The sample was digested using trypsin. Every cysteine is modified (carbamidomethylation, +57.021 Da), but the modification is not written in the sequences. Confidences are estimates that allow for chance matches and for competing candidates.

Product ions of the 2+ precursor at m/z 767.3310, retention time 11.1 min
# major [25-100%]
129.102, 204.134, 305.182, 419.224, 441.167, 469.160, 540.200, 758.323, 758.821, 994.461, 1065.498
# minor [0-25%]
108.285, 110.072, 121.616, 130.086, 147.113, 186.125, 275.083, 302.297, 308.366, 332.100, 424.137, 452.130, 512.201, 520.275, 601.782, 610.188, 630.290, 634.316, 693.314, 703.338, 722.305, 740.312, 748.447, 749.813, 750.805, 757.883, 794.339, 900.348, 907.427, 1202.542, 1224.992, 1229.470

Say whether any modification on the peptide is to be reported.
Nope.

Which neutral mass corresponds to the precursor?
Mass (neutral) 1532.647 Da, computed as (m/z − 1.00728) × 2.

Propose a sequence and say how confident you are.
CNGHASLCNTNTGK (confident, 99%)

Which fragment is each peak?
110.072 [immonium H], 129.102 [y1-H2O], 130.086 [y1-NH3], 147.113 [y1], 186.125 [y2-H2O], 204.134 [y2], 275.083 [b2], 305.182 [y3], 332.100 [b3], 419.224 [y4], 441.167 [a4], 452.130 [b4-NH3], 469.160 [b4], 512.201 [a5], 520.275 [y5], 540.200 [b5], 601.782 [y11^2], 630.290 [y12^2], 634.316 [y6], 722.305 [b7-H2O], 740.312 [b7], 758.323 [precursor-H2O^2], 758.821 [precursor-NH3^2], 794.339 [y7], 900.348 [b8], 907.427 [y8], 994.461 [y9], 1065.498 [y10], 1202.542 [y11], 1229.470 [b11]

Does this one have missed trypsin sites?
Missed sites: 0.

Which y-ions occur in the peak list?
y1, y2, y3, y4, y5, y6, y7, y8, y9, y10, y11 and y12.

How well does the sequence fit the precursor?
By calculation the m/z is 767.3303, which means an error of +0.9 ppm.